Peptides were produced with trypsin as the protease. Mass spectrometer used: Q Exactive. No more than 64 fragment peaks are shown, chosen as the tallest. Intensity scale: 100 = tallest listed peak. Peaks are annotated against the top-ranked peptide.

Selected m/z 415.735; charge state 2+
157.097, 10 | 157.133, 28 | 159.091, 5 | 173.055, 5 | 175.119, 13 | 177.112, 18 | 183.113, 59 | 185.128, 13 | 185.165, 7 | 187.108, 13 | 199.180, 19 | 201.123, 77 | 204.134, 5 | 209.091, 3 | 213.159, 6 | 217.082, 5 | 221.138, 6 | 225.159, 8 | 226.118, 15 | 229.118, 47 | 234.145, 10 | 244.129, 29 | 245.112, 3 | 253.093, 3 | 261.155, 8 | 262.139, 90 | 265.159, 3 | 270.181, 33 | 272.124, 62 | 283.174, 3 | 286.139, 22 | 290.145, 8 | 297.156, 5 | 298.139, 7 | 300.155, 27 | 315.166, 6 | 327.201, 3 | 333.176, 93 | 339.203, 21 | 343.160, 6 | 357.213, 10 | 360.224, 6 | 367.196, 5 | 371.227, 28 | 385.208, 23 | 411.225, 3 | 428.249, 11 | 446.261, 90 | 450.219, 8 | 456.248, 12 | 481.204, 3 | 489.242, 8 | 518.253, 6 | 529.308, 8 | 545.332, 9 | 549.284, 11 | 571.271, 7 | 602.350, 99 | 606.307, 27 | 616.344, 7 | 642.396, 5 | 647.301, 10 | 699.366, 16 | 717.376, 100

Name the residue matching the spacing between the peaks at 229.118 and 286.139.
The two peaks differ by 57.021; this matches glycine (G), residue mass 57.021.

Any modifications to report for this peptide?
Negative.

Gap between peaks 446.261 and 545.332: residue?
The match is valine (V): gap 99.071, residue mass 99.068.

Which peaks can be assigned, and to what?
y(2) = 262.14; y(3) = 333.18; y(4) = 446.26; y(5) = 545.33; y(6) = 602.35; y(7) = 717.38; b(2) = 229.12; b(3) = 286.14; b(4) = 385.21; y(2)-H2O = 244.13; y(2)-NH3 = 245.11; y(3)-H2O = 315.17; y(4)-H2O = 428.25; y(7)-H2O = 699.37; b(4)-H2O = 367.20; a(2) = 201.12; a(4) = 357.21; int. GV = 157.10; int. LA-CO = 157.13; int. DG = 173.06; int. LA = 185.13; int. VL-CO = 185.17; int. VL = 213.16; int. GVL = 270.18; int. DGV = 272.12; int. LAD = 300.16

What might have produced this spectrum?
LDGVLADK
P(correct): 0.99